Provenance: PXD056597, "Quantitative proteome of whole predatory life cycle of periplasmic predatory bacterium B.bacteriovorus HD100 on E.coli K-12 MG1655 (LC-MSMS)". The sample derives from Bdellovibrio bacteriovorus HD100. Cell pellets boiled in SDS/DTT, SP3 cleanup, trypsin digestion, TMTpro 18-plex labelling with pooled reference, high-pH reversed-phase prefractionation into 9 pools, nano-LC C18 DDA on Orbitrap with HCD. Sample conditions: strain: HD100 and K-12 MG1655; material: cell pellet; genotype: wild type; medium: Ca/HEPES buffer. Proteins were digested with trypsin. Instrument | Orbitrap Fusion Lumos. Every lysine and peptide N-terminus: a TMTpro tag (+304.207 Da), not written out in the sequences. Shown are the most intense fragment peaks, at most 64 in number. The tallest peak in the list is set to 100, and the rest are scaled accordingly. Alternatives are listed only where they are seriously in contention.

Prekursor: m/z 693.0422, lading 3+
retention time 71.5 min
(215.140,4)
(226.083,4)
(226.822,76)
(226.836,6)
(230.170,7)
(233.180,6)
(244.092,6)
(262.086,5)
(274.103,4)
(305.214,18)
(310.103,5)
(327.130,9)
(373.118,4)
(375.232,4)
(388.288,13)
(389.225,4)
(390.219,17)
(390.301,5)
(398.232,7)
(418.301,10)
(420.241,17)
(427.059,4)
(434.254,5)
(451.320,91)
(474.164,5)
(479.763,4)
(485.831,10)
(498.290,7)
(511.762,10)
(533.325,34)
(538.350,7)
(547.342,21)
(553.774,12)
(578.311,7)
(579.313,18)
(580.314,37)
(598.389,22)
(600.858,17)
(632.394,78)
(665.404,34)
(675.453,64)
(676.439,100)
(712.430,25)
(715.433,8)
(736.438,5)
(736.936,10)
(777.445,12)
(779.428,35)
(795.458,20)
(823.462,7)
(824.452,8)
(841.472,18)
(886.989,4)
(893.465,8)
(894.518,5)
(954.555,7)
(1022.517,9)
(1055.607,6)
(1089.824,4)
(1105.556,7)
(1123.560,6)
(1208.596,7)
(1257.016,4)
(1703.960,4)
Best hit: DIVM[+15.9949]NETLENFK (0.99)
Mods: oxidation on M4; Formula: C79[13C]14H151N17[15N]4O29S; Calculated mass: 2076.1058 Da; Error: -0.5 ppm; Intensity explained: 39%; Organism: Bdellovibrio bacteriovorus; Observed mass: 2076.105 Da; Residues whose order the peaks leave open: none
Fragment annotation:
305.214,whole tag
420.241,b1
451.320,y1
533.325,b2
598.389,y2
632.394,b3
712.430,y3
715.433,b4-CH4SO
779.428,b4
823.462,y4-H2O
824.452,y4-NH3
841.472,y4
893.465,b5
954.555,y5
1022.517,b6
1055.607,y6
1105.556,b7-H2O
1123.560,b7